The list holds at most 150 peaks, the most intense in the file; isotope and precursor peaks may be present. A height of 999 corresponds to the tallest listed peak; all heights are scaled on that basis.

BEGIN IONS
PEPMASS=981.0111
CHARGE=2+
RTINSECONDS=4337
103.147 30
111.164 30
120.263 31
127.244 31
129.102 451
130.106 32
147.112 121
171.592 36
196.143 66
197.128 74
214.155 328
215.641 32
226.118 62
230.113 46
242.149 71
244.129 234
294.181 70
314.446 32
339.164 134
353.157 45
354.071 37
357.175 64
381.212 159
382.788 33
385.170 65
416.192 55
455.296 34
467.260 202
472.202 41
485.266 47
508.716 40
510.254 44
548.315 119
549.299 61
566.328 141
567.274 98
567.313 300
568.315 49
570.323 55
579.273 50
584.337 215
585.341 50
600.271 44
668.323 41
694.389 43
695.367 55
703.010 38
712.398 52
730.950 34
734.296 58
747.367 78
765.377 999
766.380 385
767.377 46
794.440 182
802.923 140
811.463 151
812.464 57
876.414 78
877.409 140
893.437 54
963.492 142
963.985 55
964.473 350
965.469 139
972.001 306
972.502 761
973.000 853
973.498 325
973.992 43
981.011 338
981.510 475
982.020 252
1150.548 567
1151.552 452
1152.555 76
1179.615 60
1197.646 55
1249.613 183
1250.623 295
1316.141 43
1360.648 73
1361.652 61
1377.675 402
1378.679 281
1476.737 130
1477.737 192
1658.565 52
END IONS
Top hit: QIDKVQVWAQPTGESFK
Confidence: 0.99
Formula: C89H137N23O27
Precursor error: +1.1 ppm
Order not shown by the fragments: Q1-I2
Fragment annotation: y1-H2O 129.102; y1-H2O iso1 130.106; y1 147.112; a2 214.155; int. QP 226.118; b2 242.149; int. DK 244.129; y2 294.181; b3-H2O 339.164; b3 357.175; y3 381.212; int. PTGE 385.170; int. KVQV 455.296; b4-H2O 467.260; int. PTGES 472.202; b4 485.266; y4 510.254; b5-H2O 566.328; y5 567.274; b5-NH3 567.313; b5-NH3 iso1 568.315; b5 584.337; b5 iso1 585.341; y6 668.323; b6-H2O 694.389; b6-NH3 695.367; b6 712.398; y7-H2O 747.367; y7 765.377; y7 iso1 766.380; y7 iso2 767.377; b7-NH3 794.440; y14 2+ 802.923; b7 811.463; b7 iso1 812.464; y8-NH3 876.414; y8 893.437; y9 964.473; y9 iso1 965.469; precursor-H2O 2+ 972.001; precursor-NH3 2+ 972.502; precursor-NH3 2+ iso1 973.000; precursor-NH3 2+ iso2 973.498; precursor-NH3 2+ iso3 973.992; precursor 2+ 981.011; precursor 2+ iso1 981.510; precursor 2+ iso2 982.020; y10 1150.548; y10 iso1 1151.552; y10 iso2 1152.555; b10-NH3 1179.615; y11 1249.613; y12-NH3 1360.648; y12-NH3 iso1 1361.652; y12 1377.675; y12 iso1 1378.679; y13 1476.737; y13 iso1 1477.737

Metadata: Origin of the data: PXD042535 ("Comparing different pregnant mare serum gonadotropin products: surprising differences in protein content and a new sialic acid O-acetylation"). Source species: Equus caballus. Sample details: material: pregnant mare serum gonadotropin product; product: company D. Protease: trypsin. Acquired on Q Exactive.